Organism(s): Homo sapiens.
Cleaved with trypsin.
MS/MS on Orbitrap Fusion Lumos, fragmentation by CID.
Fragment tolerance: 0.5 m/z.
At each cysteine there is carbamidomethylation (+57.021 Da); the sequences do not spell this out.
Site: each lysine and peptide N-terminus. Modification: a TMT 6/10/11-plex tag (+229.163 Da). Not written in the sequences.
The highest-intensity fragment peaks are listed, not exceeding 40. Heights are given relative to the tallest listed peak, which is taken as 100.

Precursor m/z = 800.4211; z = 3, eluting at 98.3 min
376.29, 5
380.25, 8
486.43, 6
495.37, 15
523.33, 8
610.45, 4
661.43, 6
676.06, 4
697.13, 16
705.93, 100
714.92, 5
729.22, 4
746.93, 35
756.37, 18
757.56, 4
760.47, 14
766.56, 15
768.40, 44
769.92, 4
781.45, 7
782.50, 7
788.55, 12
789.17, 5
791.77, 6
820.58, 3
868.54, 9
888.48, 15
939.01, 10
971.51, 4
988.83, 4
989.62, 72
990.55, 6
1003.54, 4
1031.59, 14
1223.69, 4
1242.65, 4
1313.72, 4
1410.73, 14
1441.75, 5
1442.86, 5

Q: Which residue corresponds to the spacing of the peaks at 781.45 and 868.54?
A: That is a gap of 87.09, so it matches serine (S) (residue mass 87.03).

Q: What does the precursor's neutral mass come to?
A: A neutral mass of 2398.241 Da follows from (m/z − 1.00728) × 3.

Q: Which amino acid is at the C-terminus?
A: Lysine (K)

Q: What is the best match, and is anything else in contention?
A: ASCLVQTPPGQYSGNSFK
Probability: 99%

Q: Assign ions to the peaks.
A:
| m/z | ion |
|---|---|
| 376.29 | y1+ |
| 523.33 | y2+ |
| 610.45 | y3+ |
| 781.45 | y5+ |
| 868.54 | y6+ |
| 1031.59 | y7+ |
| 1313.72 | y10+ |
| 1410.73 | y11+ |
| 705.93 | y11++ |
| 756.37 | y12++ |
| 820.58 | y13++ |
| 661.43 | b4+ |
| 760.47 | b5+ |
| 888.48 | b6+ |
| 989.62 | b7+ |
| 495.37 | b7++ |
| 766.56 | b12++ |
| 939.01 | b16++ |
| 697.13 | y11-H2O++ |
| 971.51 | b7-H2O+ |
| 1223.69 | b10-NH3+ |
| 676.06 | b11-H2O++ |
| 1003.54 | b17-H2O++ |
| 990.55 | b7+ 13C |

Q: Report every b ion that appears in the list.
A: b4, b5, b6, b7, b12 and b16.

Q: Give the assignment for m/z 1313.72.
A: What appears at m/z 1313.72 is y10+, namely the last 10 residues (PGQYSGNSFK), charge 1+.

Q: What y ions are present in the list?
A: y1, y2, y3, y5, y6, y7, y10, y11, y12 and y13.